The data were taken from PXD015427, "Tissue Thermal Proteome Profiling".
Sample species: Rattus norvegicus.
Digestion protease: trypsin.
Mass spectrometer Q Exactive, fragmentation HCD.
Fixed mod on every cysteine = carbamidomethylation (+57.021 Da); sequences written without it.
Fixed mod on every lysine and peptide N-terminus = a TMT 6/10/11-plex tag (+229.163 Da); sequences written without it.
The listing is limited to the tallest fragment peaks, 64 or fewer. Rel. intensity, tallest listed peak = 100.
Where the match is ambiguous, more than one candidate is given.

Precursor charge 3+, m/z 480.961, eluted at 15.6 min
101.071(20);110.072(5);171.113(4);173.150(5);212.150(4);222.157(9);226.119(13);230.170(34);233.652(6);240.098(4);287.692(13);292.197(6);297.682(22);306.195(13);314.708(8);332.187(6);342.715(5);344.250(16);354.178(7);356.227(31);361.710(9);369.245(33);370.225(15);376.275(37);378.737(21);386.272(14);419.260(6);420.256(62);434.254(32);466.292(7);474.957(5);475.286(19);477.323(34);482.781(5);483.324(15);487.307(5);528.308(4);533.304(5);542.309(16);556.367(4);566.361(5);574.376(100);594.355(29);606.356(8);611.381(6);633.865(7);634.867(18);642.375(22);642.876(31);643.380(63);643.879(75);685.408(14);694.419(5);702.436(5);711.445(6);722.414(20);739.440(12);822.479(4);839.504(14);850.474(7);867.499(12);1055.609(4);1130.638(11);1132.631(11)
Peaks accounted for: 101.071 is imm Q, 226.119 is int PQ, 230.170 is cleaved tag, 233.652 is b2-NH3++, 287.692 is y3++, 297.682 is b3-NH3++, 306.195 is b3++, 342.715 is y4-H2O++, 354.178 is int PQQ, 361.710 is b4-NH3++, 370.225 is b4++, 376.275 is y1, 386.272 is b1, 434.254 is b5++, 466.292 is b2-NH3, 474.957 is precursor-H2O+++, 475.286 is precursor-NH3+++, 477.323 is y2, 482.781 is b6++, 483.324 is b2, 528.308 is y7++, 533.304 is b7++, 556.367 is y3-H2O, 574.376 is y3, 594.355 is b3-NH3, 611.381 is b3, 685.408 is y4-NH3, 702.436 is y4, 711.445 is a4, 722.414 is b4-NH3, 739.440 is b4, 839.504 is a5, 850.474 is b5-NH3, 867.499 is b5, 1055.609 is y7
Interpretation: RPQQQPTK (confidence 99%)
Elemental formula: C57[13C]8H111N17[15N]2O17
Share of listed intensity explained: 53%
Cleavages seen: 7 of 7
Neutral mass: 1439.861 Da
Order taken from the database: none